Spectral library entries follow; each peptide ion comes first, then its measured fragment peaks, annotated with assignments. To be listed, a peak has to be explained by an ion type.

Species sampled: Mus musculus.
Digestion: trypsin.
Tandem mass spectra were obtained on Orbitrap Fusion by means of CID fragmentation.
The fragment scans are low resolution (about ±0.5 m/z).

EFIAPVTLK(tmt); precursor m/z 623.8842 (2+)
- 277.2 : 62 "b2"
- 372.4 : 210 "b3-H2O"
- 376.4 : 376 "y1"
- 377.4 : 54 "y1 isotope"
- 390.3 : 175 "b3"
- 394.1 : 363 "y5++"
- 429.5 : 221 "y6++"
- 433.4 : 65 "a4"
- 443.3 : 137 "b4-H2O"
- 461.3 : 281 "b4"
- 462.3 : 95 "b4 isotope"
- 486.1 : 120 "y7++"
- 489.4 : 178 "y2"
- 590.5 : 215 "y3"
- 591.6 : 93 "y3 isotope"
- 615.1 : 217 "prec-H2O++"
- 639.4 : 48 "b6-H2O"
- 657.3 : 53 "b6"
- 758.4 : 49 "b7"
- 786.5 : 1000 "y5"
- 787.6 : 265 "y5 isotope"
- 857.5 : 235 "y6"
- 871.4 : 99 "b8"
- 872.5 : 44 "b8 isotope"
How sure: almost certain

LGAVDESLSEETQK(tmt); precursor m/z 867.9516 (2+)
- 376.4 : 435 "y1"
- 504.4 : 325 "y2"
- 605.4 : 691 "y3"
- 606.5 : 91 "y3 isotope"
- 654.3 : 129 "b7-H2O"
- 672.4 : 115 "b7"
- 734.4 : 679 "y4"
- 735.6 : 218 "y4 isotope"
- 747.8 : 85 "y11++"
- 767.4 : 186 "b8-H2O"
- 785.4 : 264 "b8"
- 786.5 : 146 "b8 isotope"
- 854.3 : 104 "b9-H2O"
- 858.8 : 386 "prec-H2O++"
- 863.4 : 85 "y5"
- 950.4 : 1000 "y6"
- 951.5 : 511 "y6 isotope"
- 983.3 : 91 "b10-H2O"
- 1063.4 : 263 "y7"
- 1064.5 : 87 "y7 isotope"
- 1130.4 : 144 "b11"
- 1131.4 : 104 "b11 isotope"
- 1150.5 : 388 "y8"
- 1151.4 : 157 "y8 isotope"
- 1231.3 : 96 "b12"
- 1279.6 : 206 "y9"
- 1280.5 : 85 "y9 isotope"
- 1341.4 : 87 "b13-H2O"
- 1359.5 : 222 "b13"
- 1360.5 : 124 "b13 isotope"
- 1394.5 : 263 "y10"
- 1395.5 : 149 "y10 isotope"
How sure: almost certain

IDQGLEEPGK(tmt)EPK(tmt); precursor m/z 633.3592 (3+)
- 473.4 : 201 "y2"
- 474.5 : 66 "y2 isotope"
- 527.4 : 45 "b5"
- 557.7 : 1000 "y6++ or y11+++"
- 622.2 : 373 "y7++"
- 627.4 : 84 "prec-H2O+++"
- 649.0 : 86 "b10++"
- 656.4 : 57 "b6"
- 686.3 : 172 "y8++"
- 713.7 : 311 "b11++"
- 771.7 : 152 "y10++"
- 785.3 : 183 "b7"
- 786.4 : 49 "b7 isotope"
How sure: almost certain